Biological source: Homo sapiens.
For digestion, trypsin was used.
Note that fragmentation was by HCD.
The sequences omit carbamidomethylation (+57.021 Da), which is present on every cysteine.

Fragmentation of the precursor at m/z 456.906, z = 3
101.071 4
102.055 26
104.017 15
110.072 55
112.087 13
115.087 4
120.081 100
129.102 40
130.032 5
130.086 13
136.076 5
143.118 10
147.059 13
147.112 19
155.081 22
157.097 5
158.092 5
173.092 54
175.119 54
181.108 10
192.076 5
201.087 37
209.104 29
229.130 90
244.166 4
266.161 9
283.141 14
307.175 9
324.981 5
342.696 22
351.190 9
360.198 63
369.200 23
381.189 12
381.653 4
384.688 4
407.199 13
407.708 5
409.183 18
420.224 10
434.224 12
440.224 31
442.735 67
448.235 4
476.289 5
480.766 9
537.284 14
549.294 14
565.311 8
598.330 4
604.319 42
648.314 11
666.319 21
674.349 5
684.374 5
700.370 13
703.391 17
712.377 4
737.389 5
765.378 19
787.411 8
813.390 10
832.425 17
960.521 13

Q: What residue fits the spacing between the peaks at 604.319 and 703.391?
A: Gap: 99.072 | Match: valine (V) | Residue mass: 99.068

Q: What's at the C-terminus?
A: Arginine, written R.

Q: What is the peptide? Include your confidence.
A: {"AEAHKEVFPGQR": 0.99}

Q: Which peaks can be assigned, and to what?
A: 101.071 Imm-Q; 102.055 Imm-E; 110.072 Imm-H; 112.087 Imm-R-NH3; 120.081 Imm-F; 155.081 PG internal; 158.092 y1-NH3+; 173.092 a2+; 175.119 y1+; 181.108 AH-CO internal; 201.087 b2+; 209.104 AH internal; 229.130 y4++; 266.161 HK internal; 283.141 PGQ internal; 360.198 y3+; 381.189 a4+; 409.183 b4+; 440.224 y4-NH3+; 480.766 y8++; 549.294 y9++; 604.319 y5+; 648.314 b6-H2O+; 666.319 b6+; 703.391 y6+; 832.425 y7+; 960.521 y8+

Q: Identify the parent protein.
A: Metaxin-1 (MTX1, Q13505), residues 135 to 146.

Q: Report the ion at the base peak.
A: The peak at m/z 120.081 belongs to Imm-F, i.e. the immonium ion of phenylalanine.